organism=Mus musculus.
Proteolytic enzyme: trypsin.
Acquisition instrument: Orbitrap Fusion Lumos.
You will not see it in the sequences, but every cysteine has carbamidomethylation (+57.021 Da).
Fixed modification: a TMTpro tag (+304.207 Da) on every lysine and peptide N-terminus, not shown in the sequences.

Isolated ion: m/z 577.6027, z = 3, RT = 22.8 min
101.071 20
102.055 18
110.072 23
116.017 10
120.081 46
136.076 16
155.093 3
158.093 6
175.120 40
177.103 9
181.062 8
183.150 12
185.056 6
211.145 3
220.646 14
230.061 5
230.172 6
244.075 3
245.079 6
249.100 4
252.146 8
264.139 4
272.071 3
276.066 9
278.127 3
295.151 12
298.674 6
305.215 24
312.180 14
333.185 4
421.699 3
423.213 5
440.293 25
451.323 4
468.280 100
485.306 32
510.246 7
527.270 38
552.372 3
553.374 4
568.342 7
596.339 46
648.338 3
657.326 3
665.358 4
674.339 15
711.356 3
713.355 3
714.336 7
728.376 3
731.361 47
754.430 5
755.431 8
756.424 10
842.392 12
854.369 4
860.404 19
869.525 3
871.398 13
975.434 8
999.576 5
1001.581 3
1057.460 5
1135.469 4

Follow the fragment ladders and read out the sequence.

The precursor is at m/z 577.6027, its charge is 3+, and its neutral mass is 1729.786 Da.

With water plus a proton (19.018) as the starting point, the y ladder from the C-terminus reads:
y1 175.120: +156.102 = R
y2 312.180: +137.060 = H
y4 527.270: +215.090 = a gap that may be N + T, or Q + S (this step gives no order)
y5 674.339: +147.069 = F
y6 731.361: +57.022 = G
y7 860.404: +129.043 = E
y8 975.434: +115.030 = D
y9 1135.469: +160.035 = C(+57.02)
From the last y ion up to MH+: 595.32 = a gap that may be Q + Y, after taking off the terminal +304.21 (this step gives no order)

Start at 1.007 (a proton) and follow the b series from the N-terminus:
b1 468.280: +467.273 = Y with the terminal +304.21
b2 596.339: +128.059 = Q
b4 871.398: +275.059 = a gap that may be C(+57.02) + D (this step gives no order)
b? 1057.460: +186.062 = a gap that may be W, or A + D, or E + G (this step gives no order)

From these steps alone: YQCDEGF[215.090 Da]HR.

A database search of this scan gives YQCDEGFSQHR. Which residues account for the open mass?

SQ weighs 215.091, for the gap of 215.090.
Calculated mass 1729.780 Da; observed 1729.786 Da.

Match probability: 0.99
Marked peaks:
- b1, 468.280
- y6, 731.361
- b2, 596.339
- imm. F, 120.081
- y1, 175.120
- y4, 527.270
- cleaved tag, 305.215
- imm. H, 110.072
- imm. Q, 101.071
- y7, 860.404
- imm. E, 102.055
- imm. Y, 136.076
- y5, 674.339
- y2, 312.180
- b4, 871.398
- y7-H2O, 842.392
- y2-NH3, 295.151
- int CD, 276.066
- y8, 975.434
- y4-NH3, 510.246
- a2, 568.342
- y6-NH3, 714.336
- int DE, 245.079
- y1-NH3, 158.093
- b6, 1057.460
- y3-NH3, 423.213
- y9, 1135.469
- y4(2+), 264.139
- b4-NH3, 854.369
- y7-H2O(2+), 421.699
- y6-H2O, 713.355
- a3, 728.376